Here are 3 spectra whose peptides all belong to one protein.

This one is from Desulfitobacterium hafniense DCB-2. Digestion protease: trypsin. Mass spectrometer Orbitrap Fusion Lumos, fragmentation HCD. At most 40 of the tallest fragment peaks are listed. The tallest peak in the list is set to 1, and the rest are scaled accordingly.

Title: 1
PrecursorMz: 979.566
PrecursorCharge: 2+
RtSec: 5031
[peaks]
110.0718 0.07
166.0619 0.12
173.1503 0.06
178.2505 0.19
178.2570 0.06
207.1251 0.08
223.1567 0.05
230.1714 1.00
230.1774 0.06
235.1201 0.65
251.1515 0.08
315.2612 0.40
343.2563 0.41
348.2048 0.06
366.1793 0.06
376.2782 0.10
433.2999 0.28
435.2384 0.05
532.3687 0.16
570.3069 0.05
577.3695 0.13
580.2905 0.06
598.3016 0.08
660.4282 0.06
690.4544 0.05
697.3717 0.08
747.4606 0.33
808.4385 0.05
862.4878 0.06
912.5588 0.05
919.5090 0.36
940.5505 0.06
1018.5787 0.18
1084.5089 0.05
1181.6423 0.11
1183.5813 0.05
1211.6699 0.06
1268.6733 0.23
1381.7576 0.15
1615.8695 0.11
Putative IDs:
1. (tmt)-IPHLSYVGDSQVGK(tmt), 99%
Peak labels:
376.2782,y1+
433.2999,y2+
532.3687,y3+
660.4282,y4+
747.4606,y5+
862.4878,y6+
919.5090,y7+
1018.5787,y8+
1181.6423,y9+
1268.6733,y10+
1381.7576,y11+
1615.8695,y13+
808.4385,y13++
343.2563,b1+
577.3695,b3+
690.4544,b4+
940.5505,b6+
1211.6699,b9+
315.2612,a1+
912.5588,a6+
207.1251,int(PH-CO)
223.1567,int(HL-CO)
235.1201,int(PH)
251.1515,int(HL)
348.2048,int(PHL)
435.2384,int(PHLS)
598.3016,int(PHLSY)
697.3717,int(PHLSYV)
110.0718,imm(H)
230.1714,tag ion

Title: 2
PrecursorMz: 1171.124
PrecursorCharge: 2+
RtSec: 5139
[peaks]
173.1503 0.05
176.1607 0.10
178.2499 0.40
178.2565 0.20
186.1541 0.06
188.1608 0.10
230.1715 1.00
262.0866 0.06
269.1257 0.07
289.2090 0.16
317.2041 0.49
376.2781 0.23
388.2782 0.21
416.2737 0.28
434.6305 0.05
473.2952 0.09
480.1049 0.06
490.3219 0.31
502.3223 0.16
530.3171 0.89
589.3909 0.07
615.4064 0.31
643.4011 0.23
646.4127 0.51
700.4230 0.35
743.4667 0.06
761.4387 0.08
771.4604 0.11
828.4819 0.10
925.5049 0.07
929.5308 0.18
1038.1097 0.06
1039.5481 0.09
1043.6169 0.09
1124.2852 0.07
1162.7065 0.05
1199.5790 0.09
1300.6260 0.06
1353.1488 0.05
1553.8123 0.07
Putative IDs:
1. (tmt)-SVNIGAGTITC(cam)NYDGVNK(tmt), 99%
Peak labels:
376.2781,y1+
490.3219,y2+
589.3909,y3+
646.4127,y4+
761.4387,y5+
317.2041,b1+
416.2737,b2+
530.3171,b3+
643.4011,b4+
700.4230,b5+
771.4604,b6+
828.4819,b7+
929.5308,b8+
473.2952,y2-NH3+
289.2090,a1+
388.2782,a2+
502.3223,a3+
615.4064,a4+
743.4667,a6+
262.0866,int(TC(cam))
230.1715,tag ion

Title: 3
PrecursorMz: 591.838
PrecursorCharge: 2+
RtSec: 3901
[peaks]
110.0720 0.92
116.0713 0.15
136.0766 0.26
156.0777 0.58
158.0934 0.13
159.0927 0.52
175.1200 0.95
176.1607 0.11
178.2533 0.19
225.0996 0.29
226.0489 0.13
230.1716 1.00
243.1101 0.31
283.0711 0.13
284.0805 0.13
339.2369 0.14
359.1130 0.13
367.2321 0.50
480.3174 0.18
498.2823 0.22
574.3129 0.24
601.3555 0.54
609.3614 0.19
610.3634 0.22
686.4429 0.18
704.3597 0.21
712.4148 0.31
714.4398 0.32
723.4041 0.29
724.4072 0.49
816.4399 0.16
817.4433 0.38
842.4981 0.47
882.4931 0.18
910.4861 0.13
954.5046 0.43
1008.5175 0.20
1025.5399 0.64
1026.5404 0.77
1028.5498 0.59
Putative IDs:
1. (tmt)-HIENWVR, 98%
Peak labels:
175.1200,y1+
574.3129,y4+
816.4399,y6+
367.2321,b1+
480.3174,b2+
609.3614,b3+
723.4041,b4+
158.0934,y1-NH3+
339.2369,a1+
110.0720,imm(H)
159.0927,imm(W)
230.1716,tag ion

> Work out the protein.
Bifunctional protein GlmU (glmU, B8FY55).

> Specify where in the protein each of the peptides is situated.
IPHLSYVGDSQVGK (359-372), SVNIGAGTITCNYDGVNK (373-390), HIENWVR (443-449).

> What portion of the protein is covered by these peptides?
Residues covered: 39; residues in the protein: 453; coverage: 9%.